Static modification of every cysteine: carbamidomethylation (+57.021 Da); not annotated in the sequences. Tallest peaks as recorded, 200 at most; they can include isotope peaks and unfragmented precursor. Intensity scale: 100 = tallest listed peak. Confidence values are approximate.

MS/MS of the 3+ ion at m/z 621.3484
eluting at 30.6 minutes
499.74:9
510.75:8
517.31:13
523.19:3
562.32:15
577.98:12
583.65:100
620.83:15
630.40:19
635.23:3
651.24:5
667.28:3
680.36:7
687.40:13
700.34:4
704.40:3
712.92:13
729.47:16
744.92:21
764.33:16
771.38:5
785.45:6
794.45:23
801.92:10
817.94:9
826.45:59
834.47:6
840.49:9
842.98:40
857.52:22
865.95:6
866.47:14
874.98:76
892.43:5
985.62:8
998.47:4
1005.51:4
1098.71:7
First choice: IPYDM(ox)QLKQVLANGKK [99%]
Mods: oxidation on M5
Elemental formula: C83H140N22O24S
Precursor mass error: +5.5 ppm
Matched intensity: 80%
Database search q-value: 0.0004
From protein: Cytochrome f (petA, P56771)
Observed mass: 1861.023 Da
Residues whose order the peaks leave open: M5-Q6, A12-K16
Identified fragments:
- y5, 517.31
- int PYDM(ox), 523.19
- y15^3, 583.65
- y6, 630.40
- y12^2, 687.40
- y13-CH4SO^2, 712.92
- y7, 729.47
- y13^2, 744.92
- b6, 764.33
- y14-CH4SO^2, 794.45
- y14-NH3^2, 817.94
- y14^2, 826.45
- y8-NH3, 840.49
- y15-CH4SO^2, 842.98
- y8, 857.52
- y15-NH3^2, 866.47
- y15^2, 874.98
- y9, 985.62
- b8, 1005.51
- y10, 1098.71

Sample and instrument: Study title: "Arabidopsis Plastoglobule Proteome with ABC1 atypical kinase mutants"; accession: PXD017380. The material is from Arabidopsis thaliana. Sample conditions: strain: Col-0; time: 2.5 weeks growth; medium: soil, 16 hour photoperiod. Proteolysis was carried out with trypsin. The spectra were recorded on Q Exactive.